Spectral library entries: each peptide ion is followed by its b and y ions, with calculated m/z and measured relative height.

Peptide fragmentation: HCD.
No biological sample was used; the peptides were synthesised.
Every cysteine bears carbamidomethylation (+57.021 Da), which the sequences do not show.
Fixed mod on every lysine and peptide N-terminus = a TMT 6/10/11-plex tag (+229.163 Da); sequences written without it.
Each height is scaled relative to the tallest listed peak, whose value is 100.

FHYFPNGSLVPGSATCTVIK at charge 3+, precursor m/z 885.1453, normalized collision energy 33
376.2757 (75) [y1+] 412.7183 (8) [b4++] 489.3598 (50) [y2+] 514.2975 (25) [b2+] 518.2661 (25) [b6++] 546.7769 (33) [b7++] 588.4282 (17) [y3+] 590.2928 (75) [b8++]
631.8524 (83) [y10++] 646.8349 (33) [b9++] 677.3608 (33) [b3+] 689.4759 (33) [y4+] 696.3691 (8) [b10++] 824.4293 (100) [b4+] 849.5065 (25) [y5+] 852.4408 (8) [b14++]
950.5542 (25) [y6+] 1021.5913 (8) [y7+] 1108.6234 (8) [y8+] 1262.6976 (92) [y10+] 1292.6625 (17) [b9+] 1391.7310 (33) [b10+]

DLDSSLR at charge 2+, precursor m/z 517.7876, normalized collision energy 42
175.1190 (100) [y1+] 288.2030 (8) [y2+] 345.1971 (43) [b1+] 375.2350 (5) [y3+] 458.2812 (19) [b2+] 462.2671 (94) [y4+] 573.3082 (63) [b3+] 577.2940 (7) [y5+]
660.3402 (26) [b4+] 690.3781 (32) [y6+] 747.3722 (30) [b5+]

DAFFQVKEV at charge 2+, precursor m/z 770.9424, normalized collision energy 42
345.1971 (100) [b1+] 416.2343 (68) [b2+] 563.3027 (72) [b3+] 604.3867 (41) [y3+] 647.8817 (10) [b7++] 703.4551 (20) [y4+] 710.3711 (43) [b4+] 712.4030 (5) [b8++]
831.5137 (10) [y5+] 838.4297 (60) [b5+] 937.4981 (17) [b6+] 978.5822 (10) [y6+] 1125.6505 (4) [y7+] 1196.6876 (6) [y8+]

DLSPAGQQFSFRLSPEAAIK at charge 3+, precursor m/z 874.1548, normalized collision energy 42
345.1971 (100) [b1+] 376.2757 (50) [y1+] 458.2812 (34) [b2+] 489.3598 (15) [y2+] 545.3132 (41) [b3+] 560.3969 (11) [y3+] 631.4340 (11) [y4+] 642.3660 (2) [b4+]
680.9111 (1) [y10++] 713.4031 (12) [b5+] 760.4766 (3) [y5+] 770.4246 (8) [b6+] 782.4095 (3) [b12++] 797.9614 (1) [y12++] 857.5294 (12) [y6+] 882.4675 (2) [b14++]
898.4832 (7) [b7+] 944.5614 (5) [y7+] 954.5306 (1) [y15++] 995.5152 (3) [b16++] 1026.5417 (5) [b8+] 1031.0338 (2) [b17++] 1038.5756 (5) [y17++] 1057.6455 (3) [y8+]
1066.5524 (1) [b18++] 1082.0917 (2) [y18++] 1138.6337 (2) [y19++] 1173.6101 (1) [b9+]

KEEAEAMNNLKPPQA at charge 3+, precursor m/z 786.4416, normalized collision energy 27
218.1135 (2) [y2+] 315.1663 (9) [y3+] 358.7390 (2) [b2++] 412.2191 (90) [y4+] 423.2603 (4) [b3++] 458.7788 (2) [b4++] 523.3001 (12) [b5++] 558.8187 (19) [b6++]
587.4281 (2) [b1+] 621.3473 (1) [y9++] 624.3389 (15) [b7++] 681.3604 (18) [b8++] 716.4707 (1) [b2+] 738.3818 (27) [b9++] 769.4769 (19) [y5+] 794.9239 (18) [b10++]
845.5133 (2) [b3+] 882.5610 (5) [y6+] 916.5504 (1) [b4+] 973.5529 (100) [b11++] 996.6039 (3) [y7+] 1045.5930 (2) [b5+] 1110.6469 (4) [y8+] 1116.6301 (3) [b6+]
1241.6874 (2) [y9+] 1247.6707 (3) [b7+] 1475.7565 (1) [b9+] 1588.8405 (1) [b10+]

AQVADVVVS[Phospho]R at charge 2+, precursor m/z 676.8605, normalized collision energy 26
175.1190 (25) [y1+] 301.2073 (24) [b1+] 429.2659 (20) [b2+] 528.3343 (14) [b3+] 599.3714 (11) [b4+] 639.3226 (5) [y5+] 714.3984 (100) [b5+] 813.4668 (30) [b6+]
912.5352 (24) [b7+] 1011.6036 (4) [b8+]

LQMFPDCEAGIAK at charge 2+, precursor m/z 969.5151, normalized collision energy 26
343.2543 (60) [b1+] 376.2757 (56) [y1+] 447.3128 (52) [y2+] 471.3128 (55) [b2+] 560.3969 (6) [y3+] 595.3079 (2) [y9++] 602.3533 (63) [b3+] 617.4184 (23) [y4+]
668.8420 (3) [y10++] 688.4555 (23) [y5+] 749.4218 (100) [b4+] 798.3916 (3) [y12++] 817.4981 (7) [y6+] 846.4745 (2) [b5+] 961.5015 (96) [b6+] 977.5287 (44) [y7+]
1092.5557 (5) [y8+] 1189.6084 (63) [y9+] 1250.5747 (7) [b8+] 1321.6118 (4) [b9+] 1336.6769 (16) [y10+] 1378.6333 (3) [b10+] 1467.7173 (7) [y11+] 1491.7173 (5) [b11+]
1562.7544 (6) [b12+] 1595.7759 (4) [y12+]

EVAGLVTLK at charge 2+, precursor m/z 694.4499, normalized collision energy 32
359.2128 (100) [b1+] 376.2757 (71) [y1+] 430.2943 (22) [y6++] 458.2812 (74) [b2+] 489.3598 (35) [y2+] 529.3184 (56) [b3+] 586.3398 (41) [b4+] 590.4075 (86) [y3+]
689.4759 (59) [y4+] 699.4238 (80) [b5+] 798.4922 (72) [b6+] 802.5599 (15) [y5+] 859.5814 (63) [y6+] 899.5400 (37) [b7+] 930.6185 (78) [y7+] 1012.6240 (18) [b8+]
1029.6869 (54) [y8+]